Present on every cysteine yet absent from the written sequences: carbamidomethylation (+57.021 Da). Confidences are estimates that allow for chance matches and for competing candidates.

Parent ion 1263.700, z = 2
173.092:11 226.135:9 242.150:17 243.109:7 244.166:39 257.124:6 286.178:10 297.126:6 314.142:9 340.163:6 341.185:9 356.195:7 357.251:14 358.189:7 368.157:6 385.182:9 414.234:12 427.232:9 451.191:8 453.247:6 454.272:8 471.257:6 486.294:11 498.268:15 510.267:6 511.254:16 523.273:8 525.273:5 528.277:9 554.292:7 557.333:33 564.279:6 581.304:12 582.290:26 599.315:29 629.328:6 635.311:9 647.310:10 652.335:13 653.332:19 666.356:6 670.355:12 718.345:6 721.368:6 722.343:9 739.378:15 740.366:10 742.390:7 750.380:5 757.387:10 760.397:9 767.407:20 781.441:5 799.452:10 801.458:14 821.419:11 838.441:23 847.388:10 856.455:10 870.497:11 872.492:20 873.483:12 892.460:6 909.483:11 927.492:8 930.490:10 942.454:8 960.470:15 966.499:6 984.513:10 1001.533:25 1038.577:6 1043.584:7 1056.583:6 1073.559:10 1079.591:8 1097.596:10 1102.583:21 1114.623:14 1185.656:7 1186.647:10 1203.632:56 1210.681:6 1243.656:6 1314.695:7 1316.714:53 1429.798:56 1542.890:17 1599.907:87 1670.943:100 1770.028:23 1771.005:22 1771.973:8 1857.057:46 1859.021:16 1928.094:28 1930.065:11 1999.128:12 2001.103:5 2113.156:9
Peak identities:
m/z 244.166: y2
m/z 357.251: y3
m/z 486.294: y4
m/z 557.333: y5
m/z 801.458: y7
m/z 872.492: y8
m/z 1001.533: y9
m/z 1102.583: y10
m/z 1203.632: y11
m/z 1316.714: y12
m/z 1429.798: y13
m/z 1542.890: y14
m/z 1599.907: y15
m/z 1670.943: y16
m/z 1770.028: y17
m/z 1857.057: y18
m/z 1928.094: y19
m/z 1999.128: y20
m/z 2113.156: y21
m/z 173.092: b2
m/z 286.178: b3
m/z 414.234: b4
m/z 528.277: b5
m/z 599.315: b6
m/z 670.355: b7
m/z 757.387: b8
m/z 856.455: b9
m/z 927.492: b10
m/z 984.513: b11
m/z 1097.596: b12
m/z 1210.681: b13
m/z 510.267: b5-H2O
m/z 511.254: b5-NH3
m/z 581.304: b6-H2O
m/z 582.290: b6-NH3
m/z 653.332: b7-NH3
m/z 739.378: b8-H2O
m/z 740.366: b8-NH3
m/z 838.441: b9-H2O
m/z 909.483: b10-H2O
m/z 966.499: b11-H2O
m/z 1079.591: b12-H2O
m/z 242.150: int. LQ
m/z 243.109: int. QN
m/z 257.124: int. NAA
m/z 356.195: int. LQN
m/z 385.182: int. QNAA
m/z 427.232: int. ALQN
First choice: TALQNAASVAGLLITTEAMIAELPK
Estimated confidence: very strong, 99%
Theoretical neutral mass: 2525.3775 Da
Share of listed intensity explained: 69%
Backbone bonds with an ion: 21 of 24
Species: Brucella abortus

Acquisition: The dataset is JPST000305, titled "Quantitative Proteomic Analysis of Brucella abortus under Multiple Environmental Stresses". Sample source (organism): Brucella abortus. Cells were washed, sonicated in lysis buffer, then proteins were reduced, alkylated and trypsin-digested in solution. Nano-LC C18, 195 min gradient, Q Exactive HF, data-dependent top-15 HCD, label-free quantification with Proteome Discoverer/SEQUEST. Recorded for this sample: strain: 104-M; material: cells. Digestion of the proteins employed trypsin.